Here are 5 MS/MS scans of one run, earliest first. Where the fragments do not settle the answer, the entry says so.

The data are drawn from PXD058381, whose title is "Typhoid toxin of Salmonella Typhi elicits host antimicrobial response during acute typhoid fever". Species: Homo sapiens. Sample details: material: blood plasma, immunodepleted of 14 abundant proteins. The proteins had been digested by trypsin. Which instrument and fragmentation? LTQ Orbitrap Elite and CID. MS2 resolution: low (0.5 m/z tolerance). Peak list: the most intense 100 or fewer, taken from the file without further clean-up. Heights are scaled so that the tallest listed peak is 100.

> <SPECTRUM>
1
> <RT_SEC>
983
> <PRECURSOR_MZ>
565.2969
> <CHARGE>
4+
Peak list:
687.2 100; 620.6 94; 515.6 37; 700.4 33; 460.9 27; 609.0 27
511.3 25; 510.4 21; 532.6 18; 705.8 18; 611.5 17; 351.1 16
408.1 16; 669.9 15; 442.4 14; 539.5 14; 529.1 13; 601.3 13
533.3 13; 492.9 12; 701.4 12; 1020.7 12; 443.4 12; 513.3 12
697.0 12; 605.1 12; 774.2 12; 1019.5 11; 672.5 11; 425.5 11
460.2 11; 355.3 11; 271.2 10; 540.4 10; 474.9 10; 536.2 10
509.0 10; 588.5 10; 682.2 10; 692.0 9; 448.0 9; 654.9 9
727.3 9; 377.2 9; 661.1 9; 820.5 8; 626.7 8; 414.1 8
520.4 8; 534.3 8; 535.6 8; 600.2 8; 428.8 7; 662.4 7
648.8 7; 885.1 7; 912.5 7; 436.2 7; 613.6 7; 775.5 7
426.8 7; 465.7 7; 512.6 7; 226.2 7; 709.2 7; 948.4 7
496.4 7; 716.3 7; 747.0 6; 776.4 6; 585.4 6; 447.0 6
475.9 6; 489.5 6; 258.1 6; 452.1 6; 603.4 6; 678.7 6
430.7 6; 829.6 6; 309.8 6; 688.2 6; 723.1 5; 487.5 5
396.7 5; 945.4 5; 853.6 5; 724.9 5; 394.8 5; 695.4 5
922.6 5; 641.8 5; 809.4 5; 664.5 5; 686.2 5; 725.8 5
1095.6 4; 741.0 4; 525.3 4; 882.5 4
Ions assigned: 425.5 b7++, 436.2 b4+, 460.9 b8++, 603.4 y5+, 620.6 y11++, 669.9 y12++, 687.2 b12++ or y18+++, 700.4 y6+, 701.4 y6+ isotope, 705.8 y13++, 774.2 y14++, 885.1 b16++, 1019.5 b9+
Suggested sequence: AQHVFQ(deam)HAVPQEGKPITNQK (65%) or AQ(deam)HVFQHAVPQEGKPITNQK (15%)
The fragments leave the site open.
Protein: Bleomycin hydrolase (BLMH, Q13867)
Residues: 49-68
Protein's organism: Homo sapiens

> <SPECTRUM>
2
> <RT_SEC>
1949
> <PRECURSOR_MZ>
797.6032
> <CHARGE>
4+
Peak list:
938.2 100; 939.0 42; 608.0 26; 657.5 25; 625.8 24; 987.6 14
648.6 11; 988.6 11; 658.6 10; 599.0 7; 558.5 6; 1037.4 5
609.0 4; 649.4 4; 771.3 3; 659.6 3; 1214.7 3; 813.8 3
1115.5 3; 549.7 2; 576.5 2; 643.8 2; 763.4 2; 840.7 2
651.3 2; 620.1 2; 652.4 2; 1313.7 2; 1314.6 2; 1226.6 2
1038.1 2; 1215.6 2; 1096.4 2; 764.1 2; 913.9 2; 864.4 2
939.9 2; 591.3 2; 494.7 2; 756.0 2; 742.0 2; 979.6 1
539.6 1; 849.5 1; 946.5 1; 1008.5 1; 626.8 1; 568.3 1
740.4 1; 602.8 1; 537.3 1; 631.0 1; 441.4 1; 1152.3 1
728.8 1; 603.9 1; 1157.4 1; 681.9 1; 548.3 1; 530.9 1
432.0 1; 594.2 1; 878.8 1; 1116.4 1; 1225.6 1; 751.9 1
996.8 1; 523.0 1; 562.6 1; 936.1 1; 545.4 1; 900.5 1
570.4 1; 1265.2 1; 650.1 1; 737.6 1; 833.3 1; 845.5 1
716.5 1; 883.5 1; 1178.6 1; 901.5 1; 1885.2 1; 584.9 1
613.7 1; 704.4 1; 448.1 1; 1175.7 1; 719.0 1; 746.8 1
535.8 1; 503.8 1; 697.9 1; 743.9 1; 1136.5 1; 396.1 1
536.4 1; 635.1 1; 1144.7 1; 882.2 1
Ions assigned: 558.5 b10++, 608.0 b11++, 625.8 y16+++, 648.6 b12-H2O++, 651.3 y6+, 657.5 b12++, 763.4 y20+++, 938.2 y16++, 987.6 y17++ or b9+, 1115.5 b10+, 1116.4 b10+ isotope, 1214.7 b11+, 1215.6 b11+ isotope
Suggested sequence: HPYTGPSC(cam)SQVVPVC(cam)RPNPC(cam)QN(deam)GATC(cam)SR (70%) or HPYTGPSC(cam)SQVVPVC(cam)R(cit)PNPC(cam)QNGATC(cam)SR (5%) or HPYTGPSC(cam)SQVVPVC(cam)RPN(deam)PC(cam)QNGATC(cam)SR (5%) or HPYTGPSC(cam)SQVVPVC(cam)RPNPC(cam)Q(deam)NGATC(cam)SR (5%)
The fragments leave the site open.
Protein: Factor VII-activating protease (HABP2, Q14520)
Residues: 140-167
Protein's organism: Homo sapiens

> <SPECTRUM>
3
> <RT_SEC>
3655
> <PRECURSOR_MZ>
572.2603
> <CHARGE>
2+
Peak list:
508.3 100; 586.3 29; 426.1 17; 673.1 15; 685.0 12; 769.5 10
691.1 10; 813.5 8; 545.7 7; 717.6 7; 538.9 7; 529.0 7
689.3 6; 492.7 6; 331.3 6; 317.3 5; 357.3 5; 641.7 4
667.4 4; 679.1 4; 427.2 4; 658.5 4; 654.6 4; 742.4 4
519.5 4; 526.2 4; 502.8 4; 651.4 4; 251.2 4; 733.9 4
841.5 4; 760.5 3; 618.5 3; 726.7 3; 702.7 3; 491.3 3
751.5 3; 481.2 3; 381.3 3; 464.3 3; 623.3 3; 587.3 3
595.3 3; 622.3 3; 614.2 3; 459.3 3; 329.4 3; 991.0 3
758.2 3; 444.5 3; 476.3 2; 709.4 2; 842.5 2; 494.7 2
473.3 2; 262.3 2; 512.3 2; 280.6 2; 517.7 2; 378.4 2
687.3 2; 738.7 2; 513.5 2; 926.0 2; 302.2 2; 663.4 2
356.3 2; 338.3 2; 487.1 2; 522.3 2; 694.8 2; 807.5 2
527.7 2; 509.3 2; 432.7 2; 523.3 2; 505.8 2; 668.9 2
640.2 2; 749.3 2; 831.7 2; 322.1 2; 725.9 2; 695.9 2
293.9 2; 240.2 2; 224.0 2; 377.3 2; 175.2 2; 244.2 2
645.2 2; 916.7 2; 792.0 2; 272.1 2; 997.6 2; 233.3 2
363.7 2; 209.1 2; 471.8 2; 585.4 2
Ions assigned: 331.3 y3+, 357.3 b3-H2O+, 459.3 y5+, 522.3 b4+, 622.3 y6+, 742.4 b6+, 751.5 y7-H2O+, 769.5 y7+, 813.5 b7+
Suggested sequence: (fo)-C(cam)SVFYGAPSK (35%)

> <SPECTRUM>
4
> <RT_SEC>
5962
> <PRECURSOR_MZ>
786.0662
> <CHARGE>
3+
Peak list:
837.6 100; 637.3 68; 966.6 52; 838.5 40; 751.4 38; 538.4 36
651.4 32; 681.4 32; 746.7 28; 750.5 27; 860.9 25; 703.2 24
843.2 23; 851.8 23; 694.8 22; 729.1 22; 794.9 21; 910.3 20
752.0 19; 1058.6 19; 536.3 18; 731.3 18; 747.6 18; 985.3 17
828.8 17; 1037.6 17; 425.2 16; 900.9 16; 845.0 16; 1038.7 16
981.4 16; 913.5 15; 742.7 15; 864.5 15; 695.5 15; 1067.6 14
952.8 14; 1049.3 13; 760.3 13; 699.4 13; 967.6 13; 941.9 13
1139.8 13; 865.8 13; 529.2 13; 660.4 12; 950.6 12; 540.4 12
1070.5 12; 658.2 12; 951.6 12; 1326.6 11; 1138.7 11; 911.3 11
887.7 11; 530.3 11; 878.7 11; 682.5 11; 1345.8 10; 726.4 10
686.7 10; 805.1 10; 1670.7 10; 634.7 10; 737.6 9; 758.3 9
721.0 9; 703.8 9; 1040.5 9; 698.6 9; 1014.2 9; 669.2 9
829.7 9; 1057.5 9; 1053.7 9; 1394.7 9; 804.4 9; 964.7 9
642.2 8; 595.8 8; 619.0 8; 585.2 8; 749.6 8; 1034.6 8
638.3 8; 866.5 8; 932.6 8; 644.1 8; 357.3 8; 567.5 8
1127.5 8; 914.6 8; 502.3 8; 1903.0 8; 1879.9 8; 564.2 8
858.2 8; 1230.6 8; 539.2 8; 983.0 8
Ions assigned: no ion series assigned
Suggested sequence: no peptide assigned

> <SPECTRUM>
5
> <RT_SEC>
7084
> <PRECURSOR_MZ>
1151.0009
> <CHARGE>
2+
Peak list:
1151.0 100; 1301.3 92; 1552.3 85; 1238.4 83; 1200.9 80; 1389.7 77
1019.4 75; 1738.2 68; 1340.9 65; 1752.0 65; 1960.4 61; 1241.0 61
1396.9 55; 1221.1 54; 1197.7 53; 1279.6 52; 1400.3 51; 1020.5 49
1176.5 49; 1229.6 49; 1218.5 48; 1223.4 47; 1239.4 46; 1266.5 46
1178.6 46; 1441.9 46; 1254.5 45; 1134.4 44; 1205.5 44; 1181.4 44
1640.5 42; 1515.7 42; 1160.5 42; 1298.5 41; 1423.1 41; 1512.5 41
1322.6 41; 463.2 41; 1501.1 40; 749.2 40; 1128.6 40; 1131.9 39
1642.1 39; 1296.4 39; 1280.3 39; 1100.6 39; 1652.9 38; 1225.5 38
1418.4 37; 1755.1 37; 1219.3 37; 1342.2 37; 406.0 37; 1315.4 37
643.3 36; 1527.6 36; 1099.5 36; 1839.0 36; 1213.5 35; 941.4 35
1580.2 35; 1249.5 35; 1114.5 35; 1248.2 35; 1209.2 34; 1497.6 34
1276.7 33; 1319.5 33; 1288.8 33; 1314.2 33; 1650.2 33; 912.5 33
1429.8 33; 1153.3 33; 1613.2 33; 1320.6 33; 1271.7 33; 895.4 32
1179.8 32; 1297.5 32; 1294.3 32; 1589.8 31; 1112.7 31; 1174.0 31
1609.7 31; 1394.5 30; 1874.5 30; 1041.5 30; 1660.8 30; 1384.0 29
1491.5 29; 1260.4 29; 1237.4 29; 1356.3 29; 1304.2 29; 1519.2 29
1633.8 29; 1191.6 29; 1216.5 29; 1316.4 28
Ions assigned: 406.0 y3+, 463.2 y4+, 643.3 b6+, 749.2 y7+, 912.5 y8+, 1019.4 b9+, 1020.5 b9+ isotope, 1041.5 y9+, 1260.4 b11+, 1429.8 y12+, 1609.7 b14+
Suggested sequence: (fo)-AAC(cam)AQLNDFLQEYGTQGC(cam)QV (40%)